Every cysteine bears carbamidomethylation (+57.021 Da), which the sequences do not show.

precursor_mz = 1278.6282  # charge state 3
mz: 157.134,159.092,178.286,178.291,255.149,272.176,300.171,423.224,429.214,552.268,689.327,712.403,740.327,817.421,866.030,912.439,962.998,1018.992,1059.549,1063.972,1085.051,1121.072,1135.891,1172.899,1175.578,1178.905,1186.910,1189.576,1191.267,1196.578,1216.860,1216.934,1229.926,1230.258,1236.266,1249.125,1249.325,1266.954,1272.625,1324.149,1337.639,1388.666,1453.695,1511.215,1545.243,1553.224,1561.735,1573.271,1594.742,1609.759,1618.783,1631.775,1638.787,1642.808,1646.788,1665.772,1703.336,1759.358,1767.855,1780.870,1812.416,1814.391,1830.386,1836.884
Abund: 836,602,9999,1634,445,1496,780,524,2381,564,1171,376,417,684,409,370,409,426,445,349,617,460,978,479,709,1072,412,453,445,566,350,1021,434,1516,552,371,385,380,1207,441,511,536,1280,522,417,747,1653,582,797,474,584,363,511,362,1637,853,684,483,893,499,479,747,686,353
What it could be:
1. WLELGLTDEEKQNQLEQ[Deamidated]LAEQYDELKHEFEK: 0.35
2. WLELGLTDEEKQN[Deamidated]QLEQLAEQYDELKHEFEK: 0.35
3. WLELGLTDEEKQNQ[Deamidated]LEQLAEQYDELKHEFEK: 0.15
Positional isomers that this scan does not fully resolve.
Protein match: DNA-directed RNA polymerase subunit beta (rpoB, P0A8V4)
Position in protein: 997-1027
Taxon: Escherichia coli
Observed mass: 3832.863 Da
Labelled peaks (top candidate): 159.092 = Imm-W | 272.176 = a2+ | 300.171 = b2+ | 423.224 = y3+ | 429.214 = b3+ | 552.268 = y4+ | 689.327 = y5+ | 712.403 = b6+ | 817.421 = y6+ | 1018.992 = y16++ | 1059.549 = y8+ | 1085.051 = b18++ | 1135.891 = y28+++ | 1178.905 = y29+++ | 1196.578 = y19++ | 1249.125 = b21++ | 1272.625 = p-H2O+++ | 1337.639 = y10+ | 1453.695 = y23++ | 1511.215 = y24++ | 1553.224 = y25-NH3++ | 1561.735 = y25++ | 1573.271 = b26++ | 1594.742 = y12+ | 1609.759 = y26-NH3++ | 1646.788 = y27++ | 1665.772 = y13+ | 1703.336 = y28++ | 1759.358 = y29-NH3++ | 1767.855 = y29++ | 1780.870 = b15-NH3+

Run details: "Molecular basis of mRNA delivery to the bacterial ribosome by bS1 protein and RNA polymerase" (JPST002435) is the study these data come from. The sample was prepared from Escherichia coli. Proteolytic enzyme: trypsin. Mass spectrometer: Orbitrap Fusion Lumos. Fragmentation method: HCD.